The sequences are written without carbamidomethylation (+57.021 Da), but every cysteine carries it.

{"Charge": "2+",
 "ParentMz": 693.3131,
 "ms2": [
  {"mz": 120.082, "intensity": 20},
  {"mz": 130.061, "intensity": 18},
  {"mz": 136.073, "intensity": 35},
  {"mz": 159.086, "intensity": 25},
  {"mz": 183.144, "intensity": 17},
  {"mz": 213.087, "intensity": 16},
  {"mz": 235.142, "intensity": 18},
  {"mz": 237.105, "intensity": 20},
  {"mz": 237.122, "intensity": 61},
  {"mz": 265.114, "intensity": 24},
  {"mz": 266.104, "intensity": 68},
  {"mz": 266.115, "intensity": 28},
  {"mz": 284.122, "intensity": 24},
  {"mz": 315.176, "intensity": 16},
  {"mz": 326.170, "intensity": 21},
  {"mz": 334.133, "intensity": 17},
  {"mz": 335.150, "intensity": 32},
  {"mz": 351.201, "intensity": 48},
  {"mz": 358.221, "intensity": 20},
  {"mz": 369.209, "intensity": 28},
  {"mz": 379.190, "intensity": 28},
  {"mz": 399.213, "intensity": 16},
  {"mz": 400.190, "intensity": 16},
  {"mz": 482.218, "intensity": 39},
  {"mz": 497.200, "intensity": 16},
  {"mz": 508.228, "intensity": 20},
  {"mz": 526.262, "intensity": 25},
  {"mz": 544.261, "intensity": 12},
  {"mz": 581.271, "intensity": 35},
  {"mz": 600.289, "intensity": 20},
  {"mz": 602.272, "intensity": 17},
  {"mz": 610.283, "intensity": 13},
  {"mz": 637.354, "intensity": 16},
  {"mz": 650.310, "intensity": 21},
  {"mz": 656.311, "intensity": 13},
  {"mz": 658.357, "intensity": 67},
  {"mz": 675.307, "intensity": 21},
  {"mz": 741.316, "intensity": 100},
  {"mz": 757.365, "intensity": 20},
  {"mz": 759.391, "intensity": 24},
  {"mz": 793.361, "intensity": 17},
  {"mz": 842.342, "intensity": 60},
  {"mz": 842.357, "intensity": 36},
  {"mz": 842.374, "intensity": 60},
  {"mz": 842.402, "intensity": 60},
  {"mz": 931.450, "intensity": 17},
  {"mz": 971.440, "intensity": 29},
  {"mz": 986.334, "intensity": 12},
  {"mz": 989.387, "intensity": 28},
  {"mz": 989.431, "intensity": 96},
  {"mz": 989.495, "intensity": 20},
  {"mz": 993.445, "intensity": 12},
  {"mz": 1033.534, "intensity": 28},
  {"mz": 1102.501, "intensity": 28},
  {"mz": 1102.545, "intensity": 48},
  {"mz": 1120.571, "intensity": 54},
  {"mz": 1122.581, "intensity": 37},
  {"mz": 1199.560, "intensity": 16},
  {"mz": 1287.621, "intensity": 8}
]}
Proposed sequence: EGPLFTCVFCR [firm, 99%]
Mods: only the fixed ones
Calculated monoisotopic mass: 1384.6268 Da
Precursor mass error: -10.9 ppm
Matched intensity: 28%
Cleavages seen: 7 of 10
Protein match: Sal-like protein 2 (SALL2, Q9Y467)
Measured neutral mass: 1384.612 Da
Peak assignments:
y5	741.316
y7	989.431
y3	482.218
y6	842.357
y2	335.150
y7-H2O	971.440
b3-H2O	266.115
y8	1102.501
b5-H2O	526.262
b3	284.122
y9++	600.289
immonium F	120.082
y9	1199.560

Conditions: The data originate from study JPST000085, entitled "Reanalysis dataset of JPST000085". Organism of origin: Homo sapiens. Enzyme: trypsin. Recorded on TripleTOF 5600.